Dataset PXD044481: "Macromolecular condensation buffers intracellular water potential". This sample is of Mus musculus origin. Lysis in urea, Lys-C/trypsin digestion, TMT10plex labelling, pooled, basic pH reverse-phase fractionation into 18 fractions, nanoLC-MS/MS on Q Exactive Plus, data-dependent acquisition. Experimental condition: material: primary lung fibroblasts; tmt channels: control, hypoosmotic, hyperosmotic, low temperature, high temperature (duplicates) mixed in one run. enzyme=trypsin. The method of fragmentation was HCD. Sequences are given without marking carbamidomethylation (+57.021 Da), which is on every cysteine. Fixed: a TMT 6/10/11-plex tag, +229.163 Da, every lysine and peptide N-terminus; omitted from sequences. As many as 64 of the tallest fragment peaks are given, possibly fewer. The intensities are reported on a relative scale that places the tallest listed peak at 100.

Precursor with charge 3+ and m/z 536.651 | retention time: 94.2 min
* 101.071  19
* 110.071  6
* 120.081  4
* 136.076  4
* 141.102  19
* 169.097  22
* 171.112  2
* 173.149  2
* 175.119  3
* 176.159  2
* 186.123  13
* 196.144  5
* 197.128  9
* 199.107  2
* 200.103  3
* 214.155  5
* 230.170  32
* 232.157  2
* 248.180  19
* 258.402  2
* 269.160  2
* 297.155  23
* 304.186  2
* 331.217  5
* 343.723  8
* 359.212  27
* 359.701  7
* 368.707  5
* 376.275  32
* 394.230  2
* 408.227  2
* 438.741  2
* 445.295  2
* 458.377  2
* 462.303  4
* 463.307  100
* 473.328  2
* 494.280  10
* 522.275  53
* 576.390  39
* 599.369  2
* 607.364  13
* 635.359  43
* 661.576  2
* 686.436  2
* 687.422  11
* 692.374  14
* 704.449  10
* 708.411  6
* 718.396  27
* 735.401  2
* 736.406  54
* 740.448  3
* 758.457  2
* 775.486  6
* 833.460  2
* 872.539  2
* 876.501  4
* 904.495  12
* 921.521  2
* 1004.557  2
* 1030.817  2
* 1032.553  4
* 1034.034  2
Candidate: EYITPAQISK 99%
Modifications: only the fixed ones
Source protein: E3 UFM1-protein ligase 1 (Ufl1, Q8CCJ3)
Position in protein: 55-64
Residues whose order the peaks leave open: none
What each peak is:
  376.275 y1
  463.307 y2
  232.157 y2^2
  576.390 y3
  704.449 y4
  775.486 y5
  872.539 y6
  359.212 b1
  522.275 b2
  635.359 b3
  736.406 b4
  833.460 b5
  904.495 b6
  1032.553 b7
  445.295 y2-H2O
  686.436 y4-H2O
  687.422 y4-NH3
  343.723 y4-H2O^2
  758.457 y5-NH3
  718.396 b4-H2O
  331.217 a1
  494.280 a2
  607.364 a3
  708.411 a4
  876.501 a6
  1004.557 a7
  141.102 internal-PA-CO
  169.097 internal-PA
  171.112 internal-TP-CO
  199.107 internal-TP
  200.103 internal-AQ
  297.155 internal-PAQ
  101.071 immonium Q
  136.076 immonium Y
  230.170 intact tag